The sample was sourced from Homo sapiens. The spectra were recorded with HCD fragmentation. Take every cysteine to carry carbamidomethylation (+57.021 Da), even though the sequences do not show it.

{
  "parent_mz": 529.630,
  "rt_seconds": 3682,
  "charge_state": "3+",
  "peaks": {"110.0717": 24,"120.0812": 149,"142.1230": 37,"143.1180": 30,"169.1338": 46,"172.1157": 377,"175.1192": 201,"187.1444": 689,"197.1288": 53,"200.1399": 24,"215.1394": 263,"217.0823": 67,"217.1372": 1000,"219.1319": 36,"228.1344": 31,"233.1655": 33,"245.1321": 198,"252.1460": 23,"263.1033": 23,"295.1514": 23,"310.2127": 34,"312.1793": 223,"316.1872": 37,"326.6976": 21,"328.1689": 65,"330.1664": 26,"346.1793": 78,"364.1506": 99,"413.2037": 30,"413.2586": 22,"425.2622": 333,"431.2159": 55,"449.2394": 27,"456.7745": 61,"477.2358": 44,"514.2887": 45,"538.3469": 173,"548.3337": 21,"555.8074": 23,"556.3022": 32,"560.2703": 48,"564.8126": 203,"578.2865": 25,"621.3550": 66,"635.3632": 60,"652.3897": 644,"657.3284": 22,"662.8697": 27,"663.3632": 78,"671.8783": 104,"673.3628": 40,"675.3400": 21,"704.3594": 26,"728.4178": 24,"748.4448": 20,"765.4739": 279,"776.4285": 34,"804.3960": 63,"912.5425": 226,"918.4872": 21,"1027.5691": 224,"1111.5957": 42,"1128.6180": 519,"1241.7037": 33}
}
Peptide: MLTITDFINILHR
Posterior probability: 99%
Formula: C72H119N19O19S | Theoretical neutral mass: 1585.8650 Da | Matched intensity: 88% | Bonds covered: 12 of 12 | Residues whose order the peaks leave open: none
Interpreted peaks:
- a_2, 217.14
- internal LT-28, 187.14
- y_5, 652.39
- y_9, 1128.62
- y_3, 425.26
- y_6, 765.47
- internal LT, 215.14
- y_7, 912.54
- y_8, 1027.57
- y_2, 312.18
- y_9^2, 564.81
- y_1, 175.12
- b_2, 245.13
- y_4, 538.35
- imm(F), 120.08
- y_11^2, 671.88
- internal TDF, 364.15
- y_11-17^2, 663.36
- b_3, 346.18
- internal TD, 217.08
- y_10^2, 621.36
- b_3-18, 328.17
- b_7-18, 804.40
- y_7^2, 456.77
- y_5-17, 635.36
- internal TITD, 431.22
- internal LT-18, 197.13
- y_8^2, 514.29
- internal ITDF, 477.24
- y_9-17, 1111.60
- internal TIT, 316.19
- y_10, 1241.70
- y_9-17^2, 556.30
- internal IN, 228.13
- y_11-18^2, 662.87
- internal ITD, 330.17
- imm(H), 110.07
- y_12^2, 728.42
- internal IN-28, 200.14
- y_2-17, 295.15
- y_9-18^2, 555.81
- internal DF, 263.10
- b_6-18, 657.33
- b_6, 675.34
- y_5^2, 326.70
- y_6-17, 748.44